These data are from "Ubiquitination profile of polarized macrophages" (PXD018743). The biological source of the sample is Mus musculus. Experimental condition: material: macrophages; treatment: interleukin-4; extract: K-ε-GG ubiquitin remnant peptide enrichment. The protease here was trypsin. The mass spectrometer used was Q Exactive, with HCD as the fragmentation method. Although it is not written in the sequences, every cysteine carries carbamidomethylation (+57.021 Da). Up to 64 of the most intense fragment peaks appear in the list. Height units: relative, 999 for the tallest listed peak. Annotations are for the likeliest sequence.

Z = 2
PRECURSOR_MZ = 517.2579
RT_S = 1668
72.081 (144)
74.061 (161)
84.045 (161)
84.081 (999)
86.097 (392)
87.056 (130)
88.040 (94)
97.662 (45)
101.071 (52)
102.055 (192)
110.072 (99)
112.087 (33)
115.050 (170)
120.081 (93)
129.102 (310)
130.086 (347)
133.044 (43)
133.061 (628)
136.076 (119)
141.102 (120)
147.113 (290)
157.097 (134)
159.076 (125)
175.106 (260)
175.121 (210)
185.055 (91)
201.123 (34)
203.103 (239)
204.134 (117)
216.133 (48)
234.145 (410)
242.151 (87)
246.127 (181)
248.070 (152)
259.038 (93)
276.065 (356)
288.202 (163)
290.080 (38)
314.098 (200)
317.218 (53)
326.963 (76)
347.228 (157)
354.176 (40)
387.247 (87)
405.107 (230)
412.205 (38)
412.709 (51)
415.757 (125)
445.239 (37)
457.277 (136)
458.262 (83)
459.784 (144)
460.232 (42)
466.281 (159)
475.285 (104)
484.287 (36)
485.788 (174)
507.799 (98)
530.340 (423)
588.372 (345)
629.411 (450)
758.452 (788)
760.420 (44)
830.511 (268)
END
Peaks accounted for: y1 +R (175.121), y2 +L (288.202), y3 +K(gg) (530.340), y4 +V (629.411), y5 +E (758.452), b2 +DC (276.065), b3 +E (405.107), a1 (88.040), a2 (248.070), imm. V (72.081), imm. E-H2O (84.045), imm. L/I (86.097), imm. E (102.055), imm. R-NH3 (112.087), imm. C(cam) (133.044)
Proposed peptides: {"DCEVK(gg)LR": "high"}
PTMs: a diglycine remnant of ubiquitin on K5; Chemical formula: C41H72N14O15S; Mass error: -0.9 ppm; Bonds covered: 5 of 6; Source protein: Cell division control protein 6 homolog (Cdc6, O89033); Location: 30-36; Taxon: Mus musculus; Order not shown by the fragments: D1-C2